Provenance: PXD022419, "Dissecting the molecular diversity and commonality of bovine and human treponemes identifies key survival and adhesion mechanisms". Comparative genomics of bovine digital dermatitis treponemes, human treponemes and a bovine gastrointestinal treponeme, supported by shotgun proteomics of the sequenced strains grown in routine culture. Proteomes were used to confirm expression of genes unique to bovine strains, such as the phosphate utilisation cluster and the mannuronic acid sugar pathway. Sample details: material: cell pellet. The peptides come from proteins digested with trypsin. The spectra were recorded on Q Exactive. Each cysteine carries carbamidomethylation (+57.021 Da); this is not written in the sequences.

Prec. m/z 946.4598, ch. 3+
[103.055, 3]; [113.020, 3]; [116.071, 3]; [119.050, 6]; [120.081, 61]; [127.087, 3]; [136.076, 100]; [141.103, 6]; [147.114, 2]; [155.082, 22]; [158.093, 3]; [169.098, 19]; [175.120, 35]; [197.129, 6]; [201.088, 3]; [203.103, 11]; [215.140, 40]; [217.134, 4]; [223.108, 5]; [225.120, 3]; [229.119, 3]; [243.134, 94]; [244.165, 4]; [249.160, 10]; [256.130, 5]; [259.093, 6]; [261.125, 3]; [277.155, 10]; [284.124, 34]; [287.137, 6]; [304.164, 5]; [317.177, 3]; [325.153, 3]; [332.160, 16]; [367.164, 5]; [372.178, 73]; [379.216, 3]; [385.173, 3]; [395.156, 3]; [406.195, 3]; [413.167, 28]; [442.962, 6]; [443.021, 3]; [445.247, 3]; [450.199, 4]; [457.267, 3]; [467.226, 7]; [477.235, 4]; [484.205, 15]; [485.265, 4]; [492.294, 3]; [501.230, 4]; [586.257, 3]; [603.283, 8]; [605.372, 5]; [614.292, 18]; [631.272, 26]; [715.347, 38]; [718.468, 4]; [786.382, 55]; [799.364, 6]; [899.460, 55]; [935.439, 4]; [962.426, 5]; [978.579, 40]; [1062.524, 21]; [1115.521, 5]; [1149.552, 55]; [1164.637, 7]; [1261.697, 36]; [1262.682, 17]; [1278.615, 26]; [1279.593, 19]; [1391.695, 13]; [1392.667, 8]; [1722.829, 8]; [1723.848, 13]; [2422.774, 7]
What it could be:
* LEEIPGEEAFPAYLESYIATFYER	almost certain, 99%
Modified residues: none | Molecular formula: C133H189N27O42 | Theoretical neutral mass: 2836.3483 Da | Precursor mass error: +3.2 ppm | Explained intensity: 77% | Cleavages seen: 16 of 23 | Protein: V-type ATP synthase alpha chain (atpA, A0A0B7GVM1) | Residues: 352-375
Interpreted peaks: imm. Y at 136.076; b2 at 243.134; b3 at 372.178; imm. F at 120.081; y6 at 786.382; y9 at 1149.552; y7 at 899.460; a2 at 215.140; y5 at 715.347; y1 at 175.120; internal PGE at 284.124; internal PGEE at 413.167; y10 at 1278.615; internal PGEEAF at 631.272; internal PG at 155.082; y8 at 1062.524; internal PA at 169.098; y4 at 614.292; internal PAY at 332.160; internal PGEEA at 484.205; y11 at 1391.695; internal YL at 277.155; internal YL-CO at 249.160; y14 at 1722.829; y3 at 467.226; internal EE at 259.093; y2-NH3 at 287.137; internal PA-CO at 141.103; y2 at 304.164; b10 at 1115.521; b4 at 485.265; internal AYLE at 477.235; y15++ at 935.439; y3-NH3 at 450.199; internal PG-CO at 127.087; a4 at 457.267; internal PAYL at 445.247; b2-H2O at 225.120; y1-NH3 at 158.093; internal EA at 201.088; y6-NH3++ at 385.173